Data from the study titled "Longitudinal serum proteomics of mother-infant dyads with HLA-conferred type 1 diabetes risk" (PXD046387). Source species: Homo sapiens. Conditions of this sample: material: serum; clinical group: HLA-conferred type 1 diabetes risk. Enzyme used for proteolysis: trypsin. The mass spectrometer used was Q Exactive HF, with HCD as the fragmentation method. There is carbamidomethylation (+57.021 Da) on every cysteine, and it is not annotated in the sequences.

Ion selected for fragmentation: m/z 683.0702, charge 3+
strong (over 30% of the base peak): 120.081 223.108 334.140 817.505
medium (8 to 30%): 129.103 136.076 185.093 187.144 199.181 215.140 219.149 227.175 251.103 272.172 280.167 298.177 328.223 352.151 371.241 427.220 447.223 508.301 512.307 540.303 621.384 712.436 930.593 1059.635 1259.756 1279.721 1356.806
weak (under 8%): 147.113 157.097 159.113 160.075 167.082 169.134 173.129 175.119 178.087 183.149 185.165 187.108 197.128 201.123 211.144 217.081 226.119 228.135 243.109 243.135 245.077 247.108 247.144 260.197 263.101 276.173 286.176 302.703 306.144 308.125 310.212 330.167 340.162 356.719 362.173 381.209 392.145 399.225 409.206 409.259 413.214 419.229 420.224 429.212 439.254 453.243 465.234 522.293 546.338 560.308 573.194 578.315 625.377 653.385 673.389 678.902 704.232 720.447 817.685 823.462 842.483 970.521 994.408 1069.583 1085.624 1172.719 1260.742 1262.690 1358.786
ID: SYTLILPSLELPVLHVPR - 0.99
Monoisotopic mass: 2046.1877 Da | Mass error: +0.5 ppm | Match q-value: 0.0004 | Organism: Homo sapiens | Specificity: one end was not made by the enzyme
Explained peaks:
* 136.076 = immonium Y
* 157.097 = int(PS-CO)
* 167.082 = int(PS-H2O)
* 169.134 = int(PV-CO)
* 173.129 = int(SL-CO)
* 175.119 = y1
* 183.149 = int(LP-CO)
* 185.093 = int(PS)
* 187.144 = int(TL-CO)
* 197.128 = int(PV)
* 199.181 = int(LI-CO)
* 201.123 = int(SL)
* 211.144 = int(LP)
* 215.140 = int(TL)
* 223.108 = a2
* 227.175 = int(LI)
* 243.135 = int(LE)
* 251.103 = b2
* 272.172 = y2
* 280.167 = int(LPS-H2O)
* 298.177 = int(LPS)
* 310.212 = int(LPV)
* 328.223 = int(TLI)
* 330.167 = int(SLE)
* 334.140 = b3-H2O
* 352.151 = b3
* 371.241 = y3
* 409.259 = y7^2
* 427.220 = int(PSLE)
* 439.254 = int(ELPV)
* 447.223 = b4-H2O
* 465.234 = b4
* 508.301 = y4
* 540.303 = int(PSLEL)
* 546.338 = int(PVLHV)
* 560.308 = b5-H2O
* 578.315 = b5
* 621.384 = y5
* 673.389 = b6-H2O
* 678.902 = y12^2
* 720.447 = y6
* 817.505 = y7
* 930.593 = y8
* 1059.635 = y9
* 1172.719 = y10
* 1259.756 = y11
* 1356.806 = y12